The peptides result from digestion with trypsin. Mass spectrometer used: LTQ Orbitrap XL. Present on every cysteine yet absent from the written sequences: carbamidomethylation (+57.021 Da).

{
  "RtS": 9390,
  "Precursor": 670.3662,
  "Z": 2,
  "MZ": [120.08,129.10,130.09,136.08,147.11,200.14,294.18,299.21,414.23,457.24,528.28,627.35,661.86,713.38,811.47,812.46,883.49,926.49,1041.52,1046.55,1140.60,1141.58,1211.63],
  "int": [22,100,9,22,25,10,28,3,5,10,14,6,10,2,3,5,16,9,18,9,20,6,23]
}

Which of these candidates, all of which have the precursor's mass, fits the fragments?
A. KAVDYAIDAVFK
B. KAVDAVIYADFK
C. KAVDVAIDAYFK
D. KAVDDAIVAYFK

The answer is KAVDDAIVAYFK, option D.

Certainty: very strong
Peak assignments:
y1: 147.11
y2: 294.18
y3: 457.24
y4: 528.28
y5: 627.35
y7: 811.47
y8: 926.49
y9: 1041.52
y10: 1140.60
y11: 1211.63
b2: 200.14
b3: 299.21
b4: 414.23
b7: 713.38
b8: 812.46
b9: 883.49
b10: 1046.55
y1-18: 129.10
y1-17: 130.09
p-17^2+: 661.86
imm(F): 120.08
imm(Y): 136.08